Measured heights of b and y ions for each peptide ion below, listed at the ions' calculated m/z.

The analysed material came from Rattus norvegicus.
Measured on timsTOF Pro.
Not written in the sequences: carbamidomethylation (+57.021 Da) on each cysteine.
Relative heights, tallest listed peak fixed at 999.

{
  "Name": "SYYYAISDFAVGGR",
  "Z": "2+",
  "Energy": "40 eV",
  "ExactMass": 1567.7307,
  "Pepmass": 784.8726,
  "x": [232.140,251.103,289.162,388.230,414.166,459.267,577.229,606.336,648.266,721.363,761.350,808.395,848.383,921.479,992.516,1155.579,1181.515,1318.643],
  "height": [275,290,434,192,637,253,230,253,441,305,339,999,283,984,652,460,140,98],
  "ion": ["y2+","b2+","y3+","y4+","b3+","y5+","b4+","y6+","b5+","y7+","b6+","y8+","b7+","y9+","y10+","y11+","b10+","y12+"]
}

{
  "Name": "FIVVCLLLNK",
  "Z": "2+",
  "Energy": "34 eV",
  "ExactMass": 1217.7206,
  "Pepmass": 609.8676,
  "x": [261.156,261.160,374.240,487.324,732.411,958.575,958.579,1071.659],
  "height": [360,377,37,237,102,999,692,37],
  "ion": ["y2+","b2+","y3+","y4+","b6+","y8+","b8+","y9+"]
}

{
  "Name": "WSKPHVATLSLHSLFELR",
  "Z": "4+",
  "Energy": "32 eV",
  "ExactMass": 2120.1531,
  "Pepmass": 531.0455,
  "x": [282.661,288.203,368.200,403.719,417.246,451.248,507.790,554.301,564.314,607.848,636.325,658.372,677.398,679.372,693.891,735.394,743.425,764.430,806.431,811.954,860.481,901.489,1014.573,1020.562,1101.605,1315.737,1386.774],
  "height": [279,435,623,746,487,649,642,578,830,578,324,999,285,337,318,714,636,993,493,661,370,149,253,396,65,214,422],
  "ion": ["y4++","y2+","b6++","b7++","y3+","y7++","y8++","b10++","y4+","y10++","b5+","y11++","y5+","b12++","y12++","b6+","y13++","y6+","b7+","y14++","y15++","y7+","y8+","b9+","y9+","y11+","y12+"]
}

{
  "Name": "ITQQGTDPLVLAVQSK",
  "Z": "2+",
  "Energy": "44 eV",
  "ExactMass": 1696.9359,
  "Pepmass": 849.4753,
  "x": [215.139,343.198,362.203,461.272,471.256,528.278,532.309,629.325,645.393,744.352,744.461,857.545,954.489,954.598,1053.557,1069.625,1170.673,1227.694,1355.753],
  "height": [429,207,422,377,999,651,363,422,710,303,555,274,562,474,340,296,318,289,170],
  "ion": ["b2+","b3+","y3+","y4+","b4+","b5+","y5+","b6+","y6+","b7+","y7+","y8+","b9+","y9+","b10+","y10+","y11+","y12+","y13+"]
}

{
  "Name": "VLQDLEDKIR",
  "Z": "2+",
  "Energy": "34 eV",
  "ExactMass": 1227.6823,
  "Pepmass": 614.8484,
  "x": [213.160,341.218,456.245,569.329,660.367,698.372,773.452,813.399,888.479,1016.537,1129.621],
  "height": [254,45,112,161,999,91,308,69,138,569,198],
  "ion": ["b2+","b3+","b4+","b5+","y5+","b6+","y6+","b7+","y7+","y8+","y9+"]
}

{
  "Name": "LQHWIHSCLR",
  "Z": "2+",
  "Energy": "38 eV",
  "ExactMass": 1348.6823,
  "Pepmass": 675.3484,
  "x": [379.209,535.266,565.288,672.325,678.372,785.409,815.431,971.488,1108.547],
  "height": [594,583,603,504,673,504,198,999,534],
  "ion": ["b3+","y4+","b4+","y5+","b5+","y6+","b6+","y7+","y8+"]
}

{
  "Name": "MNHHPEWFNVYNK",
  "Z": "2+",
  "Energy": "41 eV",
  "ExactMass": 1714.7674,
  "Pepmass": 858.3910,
  "x": [261.156,383.150,424.219,520.208,523.287,637.330,746.304,784.399,932.383,970.478,1079.452,1099.521,1193.495,1196.573,1292.563,1470.691],
  "height": [651,887,752,842,999,393,920,505,337,101,460,584,483,370,573,359],
  "ion": ["y2+","b3+","y3+","b4+","y4+","y5+","b6+","y6+","b7+","y7+","b8+","y8+","b9+","y9+","b10+","y11+"]
}